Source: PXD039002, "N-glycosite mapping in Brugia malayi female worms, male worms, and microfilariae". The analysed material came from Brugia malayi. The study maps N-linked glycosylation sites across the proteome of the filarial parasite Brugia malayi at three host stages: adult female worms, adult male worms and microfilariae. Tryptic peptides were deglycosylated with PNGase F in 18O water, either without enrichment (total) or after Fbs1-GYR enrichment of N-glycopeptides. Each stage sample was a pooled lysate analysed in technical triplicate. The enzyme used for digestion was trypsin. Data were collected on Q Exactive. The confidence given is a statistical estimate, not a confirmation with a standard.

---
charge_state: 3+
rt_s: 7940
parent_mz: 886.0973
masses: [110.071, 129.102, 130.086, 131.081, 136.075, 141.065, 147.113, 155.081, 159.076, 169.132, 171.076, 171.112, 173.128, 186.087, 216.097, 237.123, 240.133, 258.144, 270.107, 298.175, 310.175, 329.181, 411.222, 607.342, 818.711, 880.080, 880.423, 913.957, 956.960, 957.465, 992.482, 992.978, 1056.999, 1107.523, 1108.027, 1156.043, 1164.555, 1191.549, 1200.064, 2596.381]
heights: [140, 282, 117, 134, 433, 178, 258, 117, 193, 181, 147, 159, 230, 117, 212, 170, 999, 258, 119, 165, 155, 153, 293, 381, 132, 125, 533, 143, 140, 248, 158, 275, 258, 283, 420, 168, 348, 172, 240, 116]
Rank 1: GTVANTEASLEGNYVDKDGQPVTYK
Certainty: 0.90
Could also be: -
Modified residues: none
Formula: C114H178N30O43
Error: +1.4 ppm
Intensity explained: 84%
Cleavages seen: 11 of 24
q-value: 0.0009
Fragment assignments:
129.10 y1-H2O
130.09 y1-NH3
131.08 a2
136.08 Y immonium
141.07 b2-H2O
147.11 y1
159.08 b2
171.11 int. VA
186.09 int. AN
216.10 int. NT
240.13 b3-H2O
258.14 b3
298.18 int. PVT
310.18 y2
329.18 b4
411.22 y3
607.34 y5
880.08 parent-H2O³⁺
880.42 parent-NH3³⁺
956.96 y17²⁺
957.47 y17²⁺ iso1
992.48 y18²⁺
992.98 y18²⁺ iso1
1057.00 y19²⁺
1107.52 y20²⁺
1108.03 y20²⁺ iso1
1156.04 y21-NH3²⁺
1164.56 y21²⁺
1191.55 y22-NH3²⁺
1200.06 y22²⁺